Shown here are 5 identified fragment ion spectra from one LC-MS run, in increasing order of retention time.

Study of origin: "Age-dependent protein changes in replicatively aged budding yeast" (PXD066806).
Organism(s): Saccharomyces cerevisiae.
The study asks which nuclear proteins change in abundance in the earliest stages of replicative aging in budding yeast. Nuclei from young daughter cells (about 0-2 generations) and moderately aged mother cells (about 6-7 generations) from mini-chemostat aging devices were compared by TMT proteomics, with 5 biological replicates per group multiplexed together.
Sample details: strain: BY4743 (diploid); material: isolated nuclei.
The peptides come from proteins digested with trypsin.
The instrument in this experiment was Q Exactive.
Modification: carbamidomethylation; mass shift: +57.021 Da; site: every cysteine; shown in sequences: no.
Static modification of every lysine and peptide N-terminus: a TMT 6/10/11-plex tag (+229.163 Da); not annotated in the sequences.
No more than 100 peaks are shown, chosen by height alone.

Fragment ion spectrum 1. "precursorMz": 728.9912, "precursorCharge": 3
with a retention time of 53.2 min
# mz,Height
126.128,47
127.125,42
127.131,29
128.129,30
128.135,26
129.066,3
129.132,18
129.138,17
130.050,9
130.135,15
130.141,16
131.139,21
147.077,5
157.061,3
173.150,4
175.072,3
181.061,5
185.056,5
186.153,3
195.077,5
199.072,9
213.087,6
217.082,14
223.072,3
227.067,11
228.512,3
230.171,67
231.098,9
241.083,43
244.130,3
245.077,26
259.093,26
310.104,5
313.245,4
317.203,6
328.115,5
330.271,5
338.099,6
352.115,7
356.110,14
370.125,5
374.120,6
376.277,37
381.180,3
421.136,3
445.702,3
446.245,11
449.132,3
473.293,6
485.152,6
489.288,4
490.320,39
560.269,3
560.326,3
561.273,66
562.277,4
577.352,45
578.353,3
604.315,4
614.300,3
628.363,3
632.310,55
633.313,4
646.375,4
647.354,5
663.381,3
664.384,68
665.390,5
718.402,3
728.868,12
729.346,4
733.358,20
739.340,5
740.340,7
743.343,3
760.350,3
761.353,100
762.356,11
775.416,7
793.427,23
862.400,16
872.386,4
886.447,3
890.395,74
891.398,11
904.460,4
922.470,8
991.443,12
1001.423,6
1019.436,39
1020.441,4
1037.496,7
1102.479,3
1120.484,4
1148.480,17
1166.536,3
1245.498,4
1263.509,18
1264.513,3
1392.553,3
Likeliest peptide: SEDAEEEEDEESSNK
Assignment confidence: firm
Next best: none close
Molecular formula: C81[13C]8H139N19[15N]2O42 | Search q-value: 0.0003 | Protein match: Nuclear localization sequence-binding protein (NSR1, P27476) | Species: Saccharomyces cerevisiae
Fragment annotation: [(376.28, "y1"), (490.32, "y2"), (577.35, "y3"), (664.38, "y4"), (793.43, "y5"), (922.47, "y6"), (1037.50, "y7"), (1166.54, "y8"), (317.20, "b1"), (446.25, "b2"), (561.27, "b3"), (632.31, "b4"), (761.35, "b5"), (890.40, "b6"), (1019.44, "b7"), (1148.48, "b8"), (1263.51, "b9"), (1392.55, "b10"), (473.29, "y2-NH3"), (560.33, "y3-NH3"), (646.38, "y4-H2O"), (647.35, "y4-NH3"), (775.42, "y5-H2O"), (904.46, "y6-H2O"), (614.30, "b4-H2O"), (743.34, "b5-H2O"), (872.39, "b6-H2O"), (1001.42, "b7-H2O"), (1245.50, "b9-H2O"), (604.32, "a4"), (733.36, "a5"), (862.40, "a6"), (991.44, "a7"), (1120.48, "a8"), (147.08, "internal-SS-CO"), (157.06, "internal-SS-H2O"), (175.07, "internal-SS"), (199.07, "internal-ES-H2O"), (217.08, "internal-ES"), (227.07, "internal-ED-H2O"), (231.10, "internal-EE-CO"), (241.08, "internal-EE-H2O"), (245.08, "internal-ED"), (259.09, "internal-EE"), (356.11, "internal-EED-H2O"), (374.12, "internal-EED"), (230.17, "whole tag"), (126.13, "reporter"), (127.13, "reporter"), (127.13, "reporter"), (128.13, "reporter"), (128.14, "reporter"), (129.13, "reporter"), (129.14, "reporter"), (130.14, "reporter"), (130.14, "reporter"), (131.14, "reporter"), (562.28, "b3 isotope"), (578.35, "y3 isotope"), (633.31, "b4 isotope"), (665.39, "y4 isotope"), (762.36, "b5 isotope"), (891.40, "b6 isotope"), (1020.44, "b7 isotope"), (1264.51, "b9 isotope")]

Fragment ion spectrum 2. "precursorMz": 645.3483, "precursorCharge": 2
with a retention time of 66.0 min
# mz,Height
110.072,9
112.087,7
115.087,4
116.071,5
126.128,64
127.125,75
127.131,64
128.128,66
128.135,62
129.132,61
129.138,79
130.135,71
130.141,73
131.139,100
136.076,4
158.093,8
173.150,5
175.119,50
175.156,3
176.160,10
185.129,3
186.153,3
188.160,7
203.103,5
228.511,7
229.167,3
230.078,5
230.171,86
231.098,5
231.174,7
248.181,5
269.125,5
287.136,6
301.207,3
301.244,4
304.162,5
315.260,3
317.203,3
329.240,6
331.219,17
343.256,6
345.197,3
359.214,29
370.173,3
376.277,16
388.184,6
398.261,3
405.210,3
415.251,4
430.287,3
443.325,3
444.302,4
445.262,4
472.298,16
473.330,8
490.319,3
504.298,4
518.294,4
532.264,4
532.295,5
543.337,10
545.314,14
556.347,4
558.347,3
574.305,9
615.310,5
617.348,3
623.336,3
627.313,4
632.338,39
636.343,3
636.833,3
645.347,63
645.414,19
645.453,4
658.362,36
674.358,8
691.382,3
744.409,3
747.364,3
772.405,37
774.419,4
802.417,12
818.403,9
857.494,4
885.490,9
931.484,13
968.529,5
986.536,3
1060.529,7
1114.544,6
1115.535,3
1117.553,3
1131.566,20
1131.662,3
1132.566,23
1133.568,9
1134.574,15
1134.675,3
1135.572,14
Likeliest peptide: EIADNLTER
Assignment confidence: firm
Next best: none close
Molecular formula: C51[13C]4H93N14[15N]O20 | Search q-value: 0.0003 | Protein match: Cytochrome c oxidase subunit 5B, mitochondrial (COX5B, P00425) | Species: Saccharomyces cerevisiae
Fragment annotation: [(175.12, "y1"), (304.16, "y2"), (405.21, "y3"), (518.29, "y4"), (632.34, "y5"), (747.36, "y6"), (818.40, "y7"), (931.48, "y8"), (359.21, "b1"), (472.30, "b2"), (543.34, "b3"), (658.36, "b4"), (772.41, "b5"), (885.49, "b6"), (986.54, "b7"), (158.09, "y1-NH3"), (287.14, "y2-NH3"), (388.18, "y3-NH3"), (615.31, "y5-NH3"), (968.53, "b7-H2O"), (331.22, "a1"), (444.30, "a2"), (744.41, "a5"), (857.49, "a6"), (636.34, "parent-H2O 2+"), (636.83, "parent-NH3 2+"), (645.35, "parent 2+"), (185.13, "internal-IA"), (203.10, "internal-TE-CO"), (230.08, "internal-DN"), (231.10, "internal-TE"), (112.09, "imm R-NH3"), (230.17, "whole tag"), (126.13, "reporter"), (127.13, "reporter"), (127.13, "reporter"), (128.13, "reporter"), (128.14, "reporter"), (129.13, "reporter"), (129.14, "reporter"), (130.14, "reporter"), (130.14, "reporter"), (131.14, "reporter"), (231.17, "whole tag isotope")]

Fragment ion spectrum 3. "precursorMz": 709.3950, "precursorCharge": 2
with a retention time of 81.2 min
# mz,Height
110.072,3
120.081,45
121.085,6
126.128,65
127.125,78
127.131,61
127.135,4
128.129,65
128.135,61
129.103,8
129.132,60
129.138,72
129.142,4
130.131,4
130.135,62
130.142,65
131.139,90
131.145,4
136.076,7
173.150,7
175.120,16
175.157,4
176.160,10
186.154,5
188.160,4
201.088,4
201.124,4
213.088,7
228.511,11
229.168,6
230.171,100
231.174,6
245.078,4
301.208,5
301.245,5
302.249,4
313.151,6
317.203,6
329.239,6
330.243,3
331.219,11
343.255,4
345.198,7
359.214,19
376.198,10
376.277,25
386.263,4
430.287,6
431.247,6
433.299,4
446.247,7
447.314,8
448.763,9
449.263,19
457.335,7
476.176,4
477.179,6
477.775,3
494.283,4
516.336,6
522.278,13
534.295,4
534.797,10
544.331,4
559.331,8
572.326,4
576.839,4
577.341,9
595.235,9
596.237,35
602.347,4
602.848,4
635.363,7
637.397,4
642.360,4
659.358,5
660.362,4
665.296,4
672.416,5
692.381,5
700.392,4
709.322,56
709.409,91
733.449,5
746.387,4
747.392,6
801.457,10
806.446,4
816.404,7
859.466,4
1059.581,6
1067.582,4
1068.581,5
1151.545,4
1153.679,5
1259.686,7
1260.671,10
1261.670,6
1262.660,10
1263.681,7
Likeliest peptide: ESLIELSGGQR
Assignment confidence: good
Next best: none close
Molecular formula: C57[13C]4H105N16[15N]O21 | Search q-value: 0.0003 | Protein match: Structural maintenance of chromosomes protein 2 (SMC2, P38989) | Species: Saccharomyces cerevisiae
Fragment annotation: [(175.12, "y1"), (746.39, "y7"), (859.47, "y8"), (1059.58, "y10"), (359.21, "b1"), (446.25, "b2"), (559.33, "b3"), (672.42, "b4"), (801.46, "b5"), (477.78, "y9-H2O 2+"), (331.22, "a1"), (700.39, "parent-H2O 2+"), (230.17, "whole tag"), (126.13, "reporter"), (127.13, "reporter"), (127.13, "reporter"), (127.14, "reporter"), (128.13, "reporter"), (128.14, "reporter"), (129.13, "reporter"), (129.14, "reporter"), (129.14, "reporter"), (130.13, "reporter"), (130.14, "reporter"), (130.14, "reporter"), (131.14, "reporter"), (131.15, "reporter"), (231.17, "whole tag isotope")]

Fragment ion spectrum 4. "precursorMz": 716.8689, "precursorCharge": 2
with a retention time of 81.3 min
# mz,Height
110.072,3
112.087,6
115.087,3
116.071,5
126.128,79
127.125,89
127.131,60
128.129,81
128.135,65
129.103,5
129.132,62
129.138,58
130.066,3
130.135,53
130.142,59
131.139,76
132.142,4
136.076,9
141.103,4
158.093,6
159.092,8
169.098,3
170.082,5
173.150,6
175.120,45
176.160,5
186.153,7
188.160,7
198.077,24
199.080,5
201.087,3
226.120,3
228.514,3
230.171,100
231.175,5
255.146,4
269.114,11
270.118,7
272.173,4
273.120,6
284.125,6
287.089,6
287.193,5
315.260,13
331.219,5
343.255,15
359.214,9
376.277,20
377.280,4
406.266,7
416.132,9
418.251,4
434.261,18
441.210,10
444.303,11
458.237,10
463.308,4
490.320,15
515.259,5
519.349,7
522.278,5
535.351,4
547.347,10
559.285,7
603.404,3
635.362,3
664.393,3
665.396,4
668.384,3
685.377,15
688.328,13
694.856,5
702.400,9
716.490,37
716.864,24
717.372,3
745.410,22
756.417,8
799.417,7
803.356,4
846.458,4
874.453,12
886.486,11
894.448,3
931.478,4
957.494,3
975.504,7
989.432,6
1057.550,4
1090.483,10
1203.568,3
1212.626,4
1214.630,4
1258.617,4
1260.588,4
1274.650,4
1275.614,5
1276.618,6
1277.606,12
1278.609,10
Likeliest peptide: LTWDETPADR
Assignment confidence: firm
Next best: none close
Molecular formula: C60[13C]4H98N15[15N]O21 | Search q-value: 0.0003 | Protein match: Pre-rRNA-processing protein ESF1 (ESF1, Q06344) | Species: Saccharomyces cerevisiae
Fragment annotation: [(175.12, "y1"), (458.24, "y4"), (559.29, "y5"), (688.33, "y6"), (803.36, "y7"), (989.43, "y8"), (1090.48, "y9"), (343.26, "b1"), (444.30, "b2"), (745.41, "b4"), (874.45, "b5"), (975.50, "b6"), (1258.62, "b9"), (158.09, "y1-NH3"), (273.12, "y2-NH3"), (441.21, "y4-NH3"), (957.49, "b6-H2O"), (315.26, "a1"), (846.46, "a5"), (284.13, "internal-PAD"), (112.09, "imm R-NH3"), (159.09, "imm W"), (230.17, "whole tag"), (126.13, "reporter"), (127.13, "reporter"), (127.13, "reporter"), (128.13, "reporter"), (128.14, "reporter"), (129.13, "reporter"), (129.14, "reporter"), (130.14, "reporter"), (130.14, "reporter"), (131.14, "reporter"), (132.14, "reporter isotope"), (231.18, "whole tag isotope")]

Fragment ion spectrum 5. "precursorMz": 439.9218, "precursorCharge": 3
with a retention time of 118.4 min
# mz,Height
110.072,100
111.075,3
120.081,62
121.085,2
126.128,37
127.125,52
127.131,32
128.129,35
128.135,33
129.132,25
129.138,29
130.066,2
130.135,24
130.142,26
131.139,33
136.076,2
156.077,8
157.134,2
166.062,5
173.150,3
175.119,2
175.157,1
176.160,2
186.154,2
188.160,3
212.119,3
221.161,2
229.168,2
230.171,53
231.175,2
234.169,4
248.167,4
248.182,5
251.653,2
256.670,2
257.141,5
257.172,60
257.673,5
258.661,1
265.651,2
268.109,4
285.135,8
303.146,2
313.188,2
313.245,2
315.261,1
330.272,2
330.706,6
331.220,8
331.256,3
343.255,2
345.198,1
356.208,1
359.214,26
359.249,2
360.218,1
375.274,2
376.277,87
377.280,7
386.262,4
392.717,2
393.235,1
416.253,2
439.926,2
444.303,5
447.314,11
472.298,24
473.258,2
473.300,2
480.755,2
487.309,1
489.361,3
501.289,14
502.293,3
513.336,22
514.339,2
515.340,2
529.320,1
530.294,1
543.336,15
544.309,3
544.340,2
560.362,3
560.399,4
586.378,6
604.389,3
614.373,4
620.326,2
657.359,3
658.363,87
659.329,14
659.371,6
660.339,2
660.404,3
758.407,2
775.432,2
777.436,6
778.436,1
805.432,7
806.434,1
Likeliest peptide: ELADFHK
Assignment confidence: firm
Next best: none close
Molecular formula: C55[13C]8H98N12[15N]2O16 | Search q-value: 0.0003 | Protein match: Mannose-1-phosphate guanyltransferase (PSA1, P41940) | Species: Saccharomyces cerevisiae
Fragment annotation: [(376.28, "y1"), (513.34, "y2"), (257.17, "y2 2+"), (660.40, "y3"), (330.71, "y3 2+"), (775.43, "y4"), (359.21, "b1"), (472.30, "b2"), (543.34, "b3"), (658.36, "b4"), (805.43, "b5"), (359.25, "y1-NH3"), (758.41, "y4-NH3"), (331.22, "a1"), (444.30, "a2"), (515.34, "a3"), (777.44, "a5"), (439.93, "parent 3+"), (257.14, "internal-FH-CO"), (285.14, "internal-FH"), (110.07, "imm H"), (120.08, "imm F"), (230.17, "whole tag"), (126.13, "reporter"), (127.13, "reporter"), (127.13, "reporter"), (128.13, "reporter"), (128.14, "reporter"), (129.13, "reporter"), (129.14, "reporter"), (130.14, "reporter"), (130.14, "reporter"), (131.14, "reporter"), (111.08, "imm H isotope"), (121.09, "imm F isotope"), (231.18, "whole tag isotope"), (257.67, "y2 2+ isotope"), (360.22, "b1 isotope"), (377.28, "y1 isotope"), (473.30, "b2 isotope"), (514.34, "y2 isotope"), (544.34, "b3 isotope"), (659.37, "b4 isotope"), (778.44, "a5 isotope"), (806.43, "b5 isotope")]